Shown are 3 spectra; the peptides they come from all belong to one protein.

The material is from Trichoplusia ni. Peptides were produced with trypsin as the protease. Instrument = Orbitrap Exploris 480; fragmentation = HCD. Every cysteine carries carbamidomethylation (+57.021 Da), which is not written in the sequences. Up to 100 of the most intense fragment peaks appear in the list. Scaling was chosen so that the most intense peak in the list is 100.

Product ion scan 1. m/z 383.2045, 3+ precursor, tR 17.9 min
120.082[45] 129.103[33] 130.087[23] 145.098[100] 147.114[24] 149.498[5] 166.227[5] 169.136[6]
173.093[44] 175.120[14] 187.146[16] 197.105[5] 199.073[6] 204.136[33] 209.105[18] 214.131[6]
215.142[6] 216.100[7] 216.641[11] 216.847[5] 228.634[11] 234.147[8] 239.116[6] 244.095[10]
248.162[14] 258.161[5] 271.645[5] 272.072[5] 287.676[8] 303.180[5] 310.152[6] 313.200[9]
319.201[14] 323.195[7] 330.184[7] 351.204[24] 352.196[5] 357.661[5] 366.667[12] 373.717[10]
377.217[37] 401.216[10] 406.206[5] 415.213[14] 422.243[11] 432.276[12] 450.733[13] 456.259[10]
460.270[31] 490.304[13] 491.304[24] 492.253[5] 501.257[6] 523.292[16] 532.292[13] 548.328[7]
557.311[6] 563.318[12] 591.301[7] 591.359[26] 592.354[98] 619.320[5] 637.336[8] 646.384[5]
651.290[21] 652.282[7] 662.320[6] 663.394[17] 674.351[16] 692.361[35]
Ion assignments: 147.114 [y1 +K]; 248.162 [y2 +T]; 319.201 [y3 +A]; 456.259 [y4 +H]; 228.634 [y4^2]; 557.311 [y5 +T]; 214.131 [b2 +GR]; 313.200 [b3 +V]; 460.270 [b4 +F]; 692.361 [b6 +MT]; 415.213 [b7^2 +H]; 450.733 [b8^2 +A]; 501.257 [b9^2 +T]; 129.103 [y1-H2O]; 130.087 [y1-NH3]; 197.105 [b2-NH3]; 674.351 [b6-H2O]; 406.206 [b7-H2O^2]; 492.253 [b9-H2O^2]; 432.276 [a4]; 310.152 [internal THA]; 120.082 [Imm-F]
Candidate: GRVFMTHATK (prob. 99%)

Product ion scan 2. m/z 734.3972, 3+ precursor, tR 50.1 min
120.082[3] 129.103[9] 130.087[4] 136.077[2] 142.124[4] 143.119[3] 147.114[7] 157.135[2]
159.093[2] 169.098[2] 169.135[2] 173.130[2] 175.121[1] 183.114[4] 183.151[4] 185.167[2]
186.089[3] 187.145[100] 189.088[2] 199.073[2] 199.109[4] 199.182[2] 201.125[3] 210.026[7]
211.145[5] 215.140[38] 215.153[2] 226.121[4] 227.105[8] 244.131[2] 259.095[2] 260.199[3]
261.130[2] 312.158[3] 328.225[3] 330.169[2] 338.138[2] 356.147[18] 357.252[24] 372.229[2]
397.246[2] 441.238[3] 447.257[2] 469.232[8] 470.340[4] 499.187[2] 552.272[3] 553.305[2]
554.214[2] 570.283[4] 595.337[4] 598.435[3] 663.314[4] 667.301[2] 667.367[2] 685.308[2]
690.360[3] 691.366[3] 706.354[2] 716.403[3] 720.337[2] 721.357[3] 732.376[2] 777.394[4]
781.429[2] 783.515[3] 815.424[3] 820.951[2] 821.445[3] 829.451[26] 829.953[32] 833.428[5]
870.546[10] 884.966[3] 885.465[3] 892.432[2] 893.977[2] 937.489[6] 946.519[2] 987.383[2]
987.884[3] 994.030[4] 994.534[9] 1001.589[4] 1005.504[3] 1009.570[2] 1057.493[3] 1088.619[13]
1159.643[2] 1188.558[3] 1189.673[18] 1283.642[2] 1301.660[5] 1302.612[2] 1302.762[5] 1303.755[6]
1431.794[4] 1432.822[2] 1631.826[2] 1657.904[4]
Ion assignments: 147.114 [y1 +K]; 260.199 [y2 +L]; 357.252 [y3 +P]; 470.340 [y4 +L]; 598.435 [y5 +K]; 783.515 [y7 +GQ]; 870.546 [y8 +S]; 1001.589 [y9 +M]; 1088.619 [y10 +S]; 1189.673 [y11 +T]; 595.337 [y11^2]; 1302.762 [y12 +I]; 1431.794 [y13 +E]; 716.403 [y13^2]; 1657.904 [y15 +PE]; 829.451 [y15^2]; 893.977 [y16^2 +E]; 937.489 [y17^2 +S]; 994.030 [y18^2 +L]; 215.140 [b2 +TI]; 328.225 [b3 +L]; 129.103 [y1-H2O]; 130.087 [y1-NH3]; 884.966 [y16-H2O^2]; 885.465 [y16-NH3^2]; 397.246 [b4-H2O]; 187.145 [a2]; 173.130 [internal LS-CO]; 183.114 [internal LS-H2O]; 183.151 [internal LP-CO]; 186.089 [internal GQ]; 189.088 [internal TS]; 199.109 [internal EP-CO]; 201.125 [internal LS]; 211.145 [internal LP]; 227.105 [internal EP]; 259.095 [internal EE]; 312.158 [internal LSE-H2O]; 330.169 [internal LSE]; 338.138 [internal EPE-H2O]; 356.147 [internal EPE]; 469.232 [internal PEEI]; 570.283 [internal PEEIT]; 829.953 [y15^2+i]; 1303.755 [y12+i]
Candidate: TILSEPEEITSMSGQKLPLK (prob. 99%)

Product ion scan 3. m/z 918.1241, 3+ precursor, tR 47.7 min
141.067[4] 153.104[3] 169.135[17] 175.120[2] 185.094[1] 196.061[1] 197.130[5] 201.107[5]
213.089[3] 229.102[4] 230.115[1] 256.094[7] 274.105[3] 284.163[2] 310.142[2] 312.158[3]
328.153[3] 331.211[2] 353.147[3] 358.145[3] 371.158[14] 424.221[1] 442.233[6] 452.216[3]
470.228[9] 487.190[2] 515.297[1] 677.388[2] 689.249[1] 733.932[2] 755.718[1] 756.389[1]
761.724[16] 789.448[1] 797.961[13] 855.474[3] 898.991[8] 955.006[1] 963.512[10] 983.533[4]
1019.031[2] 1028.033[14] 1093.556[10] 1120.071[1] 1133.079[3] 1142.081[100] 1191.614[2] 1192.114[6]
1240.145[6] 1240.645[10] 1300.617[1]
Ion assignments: 175.120 [y1 +R]; 331.211 [y3 +VG]; 983.533 [y10]; 677.388 [y13^2 +TIR]; 733.932 [y14^2 +L]; 797.961 [y15^2 +Q]; 855.474 [y16^2 +D]; 898.991 [y17^2 +S]; 963.512 [y18^2 +E]; 1028.033 [y19^2 +E]; 1093.556 [y20^2 +M]; 1142.081 [y21^2 +P]; 1191.614 [y22^2 +V]; 1240.145 [y23^2 +P]; 274.105 [b3 +GTD]; 371.158 [b4 +P]; 470.228 [b5 +V]; 789.448 [y15-NH3^2]; 955.006 [y18-NH3^2]; 1019.031 [y19-H2O^2]; 1133.079 [y21-H2O^2]; 141.067 [b2-H2O]; 256.094 [b3-H2O]; 353.147 [b4-H2O]; 452.216 [b5-H2O]; 442.233 [a5]; 169.135 [internal PV-CO]; 185.094 [internal DP-CO]; 197.130 [internal PV]; 201.107 [internal PM-CO]; 213.089 [internal DP]; 229.102 [internal PM]; 312.158 [internal DPV]; 358.145 [internal PME]; 487.190 [internal PMEE]; 689.249 [internal PMEESD]; 1192.114 [y22^2+i]; 1240.645 [y23^2+i]
Candidate: GTDPVPMEESDQLTIRPLGAGQEVGR (prob. 99%)

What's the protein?
Cleavage and polyadenylation specificity factor 73 isoform X1 (LOC113501978, A0A7E5WG57).

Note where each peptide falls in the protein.
GTDPVPMEESDQLTIRPLGAGQEVGR (8-33), GRVFMTHATK (99-108), TILSEPEEITSMSGQKLPLK (374-393).

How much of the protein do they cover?
Of the 685 residues in the protein, the peptides cover 56, or 8%.